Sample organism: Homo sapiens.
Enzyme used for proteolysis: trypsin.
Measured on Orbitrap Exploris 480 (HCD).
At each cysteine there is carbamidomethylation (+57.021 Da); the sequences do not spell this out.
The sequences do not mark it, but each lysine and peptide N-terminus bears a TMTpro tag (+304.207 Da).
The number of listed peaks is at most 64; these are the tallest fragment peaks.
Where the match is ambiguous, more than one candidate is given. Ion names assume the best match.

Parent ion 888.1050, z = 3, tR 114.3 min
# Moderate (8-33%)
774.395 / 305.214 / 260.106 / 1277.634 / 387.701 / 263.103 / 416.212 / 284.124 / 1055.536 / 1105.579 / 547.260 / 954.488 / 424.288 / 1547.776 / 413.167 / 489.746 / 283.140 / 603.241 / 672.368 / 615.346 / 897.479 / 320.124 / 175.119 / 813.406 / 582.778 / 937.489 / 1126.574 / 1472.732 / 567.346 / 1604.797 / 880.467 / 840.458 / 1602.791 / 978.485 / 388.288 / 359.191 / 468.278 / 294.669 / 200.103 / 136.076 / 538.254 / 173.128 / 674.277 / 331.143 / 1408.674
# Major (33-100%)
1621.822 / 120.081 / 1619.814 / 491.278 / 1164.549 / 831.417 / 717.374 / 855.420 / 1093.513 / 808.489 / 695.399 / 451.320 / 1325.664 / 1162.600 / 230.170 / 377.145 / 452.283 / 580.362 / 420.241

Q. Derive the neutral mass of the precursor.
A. A neutral mass of 2661.293 Da follows from (m/z − 1.00728) × 3.

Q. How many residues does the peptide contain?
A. It has 19 residues.

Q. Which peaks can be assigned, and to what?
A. y(1) +K (451.320), y(2) +E (580.362), y(4) +CD (855.420), y(5) +V (954.488), y(6) +T (1055.536), y(7) +A (1126.574), b(1) +D (420.241), b(2) +A (491.278), b(4) +PE (717.374), b(5) +G (774.395), b(6) +G (831.417), b(7) +F (978.485), b(8) +D (1093.513), b(9) +A (1164.549), b(10) +I (1277.634), b(11) +M (1408.674), b(6)-H2O (813.406), QA internal (200.103), MQ internal (260.106), FD internal (263.103), PEG internal (284.124), GFD internal (320.124), MQA internal (331.143), GGFD internal (377.145), PEGGFD internal (603.241), imm F (120.081), intact tag (305.214)

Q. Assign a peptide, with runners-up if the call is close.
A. DAPEGGFDAIMQATVCDEK (99%)
Probable co-eluting peptide: FYGPAGPYGIFAGR, charge 2, m/z 888.97; its peaks: y(1) (175.119), b(2) (615.346), b(3) (672.368), b(5) (840.458), y(8) (880.467), b(6) (897.479), y(9) (937.489), y(11) (1105.579), y(12) (1162.600), y(13) (1325.664)